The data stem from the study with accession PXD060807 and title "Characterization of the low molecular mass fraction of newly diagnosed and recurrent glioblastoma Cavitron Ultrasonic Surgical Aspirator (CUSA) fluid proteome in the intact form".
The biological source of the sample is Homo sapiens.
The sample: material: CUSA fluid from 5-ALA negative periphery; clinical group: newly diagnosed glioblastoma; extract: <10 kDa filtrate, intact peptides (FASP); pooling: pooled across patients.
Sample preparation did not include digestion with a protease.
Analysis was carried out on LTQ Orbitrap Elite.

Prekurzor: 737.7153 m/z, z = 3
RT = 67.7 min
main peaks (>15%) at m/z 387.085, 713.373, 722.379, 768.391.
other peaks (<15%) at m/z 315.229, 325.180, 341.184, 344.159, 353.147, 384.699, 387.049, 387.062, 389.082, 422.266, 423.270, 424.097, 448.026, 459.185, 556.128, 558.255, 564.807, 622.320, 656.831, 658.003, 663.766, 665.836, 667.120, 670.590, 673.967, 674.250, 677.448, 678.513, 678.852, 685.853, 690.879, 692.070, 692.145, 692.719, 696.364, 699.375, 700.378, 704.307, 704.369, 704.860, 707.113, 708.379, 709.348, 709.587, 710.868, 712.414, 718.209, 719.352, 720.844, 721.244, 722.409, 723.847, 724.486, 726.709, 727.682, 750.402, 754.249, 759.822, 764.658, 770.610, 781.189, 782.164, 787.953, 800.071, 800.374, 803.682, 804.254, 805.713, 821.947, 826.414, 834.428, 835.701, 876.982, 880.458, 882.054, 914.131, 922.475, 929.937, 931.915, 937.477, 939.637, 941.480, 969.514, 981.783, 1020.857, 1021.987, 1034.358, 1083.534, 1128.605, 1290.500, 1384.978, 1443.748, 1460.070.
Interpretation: SSLNLRETNLDSLPLVDTHS
ID confidence: 0.90
Competing matches: nothing close
Formula: C93H155N27O35
Theoretical neutral mass: 2210.1179 Da
Matched intensity: 41%
Backbone bonds with an ion: 7 of 19
From protein: Vimentin (VIM, P08670)
Organism: Homo sapiens
Precursor neutral mass: 2210.124 Da
Order taken from the database: S1-L10, P14-L15, T18-S20
Identified fragments: 344.16 -> y(3), 459.19 -> y(4), 558.26 -> y(5), 768.39 -> y(7), 384.70 -> y(7)(2+), 1083.53 -> y(10), 1128.61 -> b(10), 564.81 -> b(10)(2+), 622.32 -> b(11)(2+), 665.84 -> b(12)(2+), 1443.75 -> b(13), 722.38 -> b(13)(2+), 876.98 -> b(16)(2+), 656.83 -> b(12)-18(2+), 713.37 -> b(13)-18(2+)